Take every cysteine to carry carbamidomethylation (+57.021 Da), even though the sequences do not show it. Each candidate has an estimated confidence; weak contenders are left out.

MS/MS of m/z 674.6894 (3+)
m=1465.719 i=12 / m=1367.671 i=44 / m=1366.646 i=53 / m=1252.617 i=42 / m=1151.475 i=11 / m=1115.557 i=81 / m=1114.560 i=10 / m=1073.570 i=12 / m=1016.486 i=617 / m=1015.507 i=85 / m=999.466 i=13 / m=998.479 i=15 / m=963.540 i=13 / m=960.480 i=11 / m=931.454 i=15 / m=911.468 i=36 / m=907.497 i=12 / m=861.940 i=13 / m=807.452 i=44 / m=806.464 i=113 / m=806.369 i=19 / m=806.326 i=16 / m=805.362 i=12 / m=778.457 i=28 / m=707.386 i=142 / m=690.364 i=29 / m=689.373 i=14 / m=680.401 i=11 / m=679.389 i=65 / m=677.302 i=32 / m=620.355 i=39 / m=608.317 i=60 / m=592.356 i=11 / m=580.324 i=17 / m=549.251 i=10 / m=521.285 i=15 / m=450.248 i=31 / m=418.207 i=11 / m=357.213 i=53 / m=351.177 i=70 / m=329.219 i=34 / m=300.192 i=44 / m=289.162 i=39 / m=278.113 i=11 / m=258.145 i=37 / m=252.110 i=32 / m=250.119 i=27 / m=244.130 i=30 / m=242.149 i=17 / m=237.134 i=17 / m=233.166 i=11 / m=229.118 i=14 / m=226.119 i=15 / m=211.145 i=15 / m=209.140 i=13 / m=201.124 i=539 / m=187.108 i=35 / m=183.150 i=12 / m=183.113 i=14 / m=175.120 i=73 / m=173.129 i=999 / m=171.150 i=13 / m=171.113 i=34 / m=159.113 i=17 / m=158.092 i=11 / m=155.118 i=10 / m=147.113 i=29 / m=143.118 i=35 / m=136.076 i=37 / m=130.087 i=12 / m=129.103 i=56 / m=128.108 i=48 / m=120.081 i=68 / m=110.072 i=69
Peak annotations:
175.120 → y1
289.162 → y2
418.207 → y3
549.251 → y4
677.302 → y5
1016.486 → y8
1115.557 → y9
1252.617 → y10
1366.646 → y11
1465.719 → y12
861.940 → y15++
911.468 → y16++
201.124 → b2
300.192 → b3
907.497 → b9
158.092 → y1-NH3
998.479 → y8-H2O
999.466 → y8-NH3
183.113 → b2-H2O
173.129 → a2
143.118 → internal GL-CO
159.113 → internal VS-CO
171.113 → internal GL
183.150 → internal PL-CO
187.108 → internal VS
209.140 → internal HV-CO
211.145 → internal PL
226.119 → internal VSG-H2O
237.134 → internal HV
244.130 → internal VSG
252.110 → internal NH
258.145 → internal SGL
351.177 → internal VNH
357.213 → internal VSGL
450.248 → internal VNHV
110.072 → imm H
Proposed peptides:
  TVVSGLVNHVPLEQMQ[Deamidated]NR [good]
  TVVSGLVNHVPLEQMQN[Deamidated]R [speculative]
The peaks do not settle the modification site.
Formula: C86H144N26O28S
Calculated mass: 2021.0364 Da
Precursor mass error: +4.9 ppm
Explained intensity: 72%
From protein: Aminoacyl tRNA synthase complex-interacting multifunctional protein 1 (AIMP1, Q12904)
Organism: Homo sapiens
Residues whose order the peaks leave open: T1-V2, S4-L6, P11-E13

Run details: Species: Homo sapiens. Proteins were proteolysed with trypsin. The fragmentation method was HCD.